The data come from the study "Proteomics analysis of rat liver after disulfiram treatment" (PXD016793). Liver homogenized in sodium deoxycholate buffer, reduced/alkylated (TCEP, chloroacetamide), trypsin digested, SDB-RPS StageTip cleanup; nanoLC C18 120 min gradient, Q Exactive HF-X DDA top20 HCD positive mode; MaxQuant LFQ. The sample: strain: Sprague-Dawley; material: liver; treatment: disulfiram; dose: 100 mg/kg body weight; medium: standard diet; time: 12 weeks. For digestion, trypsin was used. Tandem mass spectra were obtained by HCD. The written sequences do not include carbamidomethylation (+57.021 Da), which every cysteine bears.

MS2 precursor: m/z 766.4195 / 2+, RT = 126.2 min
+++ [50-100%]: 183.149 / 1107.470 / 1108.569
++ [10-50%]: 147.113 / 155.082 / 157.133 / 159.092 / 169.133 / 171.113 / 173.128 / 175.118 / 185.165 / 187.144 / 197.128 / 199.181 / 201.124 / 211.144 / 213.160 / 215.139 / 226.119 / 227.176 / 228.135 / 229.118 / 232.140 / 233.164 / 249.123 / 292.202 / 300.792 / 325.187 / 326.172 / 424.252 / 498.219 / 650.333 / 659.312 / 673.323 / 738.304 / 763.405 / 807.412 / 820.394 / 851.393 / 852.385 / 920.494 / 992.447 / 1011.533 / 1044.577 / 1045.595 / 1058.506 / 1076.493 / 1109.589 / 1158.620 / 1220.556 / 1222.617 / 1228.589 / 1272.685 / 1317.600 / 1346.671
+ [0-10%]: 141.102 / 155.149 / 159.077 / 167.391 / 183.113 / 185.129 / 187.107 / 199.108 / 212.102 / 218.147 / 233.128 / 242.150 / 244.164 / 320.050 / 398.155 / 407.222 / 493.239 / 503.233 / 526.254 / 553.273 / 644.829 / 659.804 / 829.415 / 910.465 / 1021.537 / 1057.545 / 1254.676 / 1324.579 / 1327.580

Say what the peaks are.
y1 +R 175.118, y2 +G 232.140, y6 650.333, y7 +I 763.405, y8 +F 910.465, y9 +T 1011.533, y10 +P 1108.569, y11 +N 1222.617, b2 +VP 197.128, b4 +IN 424.252, y10-CH4SO 1044.577, y11-CH4SO 1158.620, b3-H2O 292.202, b4-NH3 407.222, a2 169.133

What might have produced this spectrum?
VPINPTFISM(+15.99)AIGR
Match probability: 99%

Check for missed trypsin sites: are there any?
No, none.